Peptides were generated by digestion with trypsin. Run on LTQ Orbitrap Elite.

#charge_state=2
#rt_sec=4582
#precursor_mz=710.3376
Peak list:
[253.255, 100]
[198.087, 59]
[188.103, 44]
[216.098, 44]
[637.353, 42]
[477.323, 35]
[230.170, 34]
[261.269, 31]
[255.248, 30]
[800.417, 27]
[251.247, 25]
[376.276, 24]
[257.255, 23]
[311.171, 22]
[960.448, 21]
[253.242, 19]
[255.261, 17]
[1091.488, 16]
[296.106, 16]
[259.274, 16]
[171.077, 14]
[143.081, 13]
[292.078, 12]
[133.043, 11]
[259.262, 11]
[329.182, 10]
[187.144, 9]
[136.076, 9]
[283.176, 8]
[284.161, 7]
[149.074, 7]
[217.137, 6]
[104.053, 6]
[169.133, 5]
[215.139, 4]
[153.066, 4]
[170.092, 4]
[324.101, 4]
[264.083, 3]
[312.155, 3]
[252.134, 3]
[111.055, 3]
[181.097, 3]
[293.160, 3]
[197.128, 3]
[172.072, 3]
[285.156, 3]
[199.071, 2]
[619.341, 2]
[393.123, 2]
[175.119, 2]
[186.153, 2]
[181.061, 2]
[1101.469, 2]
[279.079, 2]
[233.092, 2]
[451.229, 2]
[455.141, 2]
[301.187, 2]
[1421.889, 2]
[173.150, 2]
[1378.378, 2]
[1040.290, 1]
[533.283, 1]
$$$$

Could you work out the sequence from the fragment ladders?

Given a precursor m/z of 710.3376 and a charge of 2+, the neutral mass equals 1418.661 Da.

y series, read from the C-terminus, beginning at water plus a proton (19.018):
y1 376.276: +357.258 = K(+229.16)
y2 477.323: +101.047 = T
y3 637.353: +160.030 = C(+57.02)
y4 800.417: +163.064 = Y
y5 960.448: +160.031 = C(+57.02)
y6 1091.488: +131.040 = M
From the end of the y ladder to the whole peptide (MH+): 328.18 = unidentified residues

From the N-terminus, the b series, with one proton (1.007) as its origin:
b2 216.098: +215.091 = possibly N + T, or Q + S
b3 329.182: +113.084 = L/I

The steps fix {215.091}LMC[Carbamidomethyl]YC[Carbamidomethyl]TK[TMT6plex], where a mass stands for residues that they leave open. Read L as L or I.

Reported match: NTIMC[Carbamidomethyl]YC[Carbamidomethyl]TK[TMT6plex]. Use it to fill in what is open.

NT weighs 215.091, for the gap of 215.091.
Total: 1418.656 Da calculated, 1418.661 Da from the precursor.

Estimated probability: 99%
Peak labels: immonium M at 104.053, immonium C(cam) at 133.043, immonium Y at 136.076, internal TI-CO at 187.144, a2 at 188.103, internal TI-H2O at 197.128, b2-H2O at 198.087, b2-NH3 at 199.071, internal TI at 215.139, b2 at 216.098, cleaved tag at 230.170, internal MC[Carbamidomethyl]-CO at 264.083, internal MC[Carbamidomethyl] at 292.078, internal C[Carbamidomethyl]Y-CO at 296.106, a3 at 301.187, b3-H2O at 311.171, b3-NH3 at 312.155, internal C[Carbamidomethyl]Y at 324.101, b3 at 329.182, y1 at 376.276, internal MC[Carbamidomethyl]Y at 455.141, y2 at 477.323, y3-H2O at 619.341, y3 at 637.353, y4 at 800.417, y5 at 960.448, y6 at 1091.488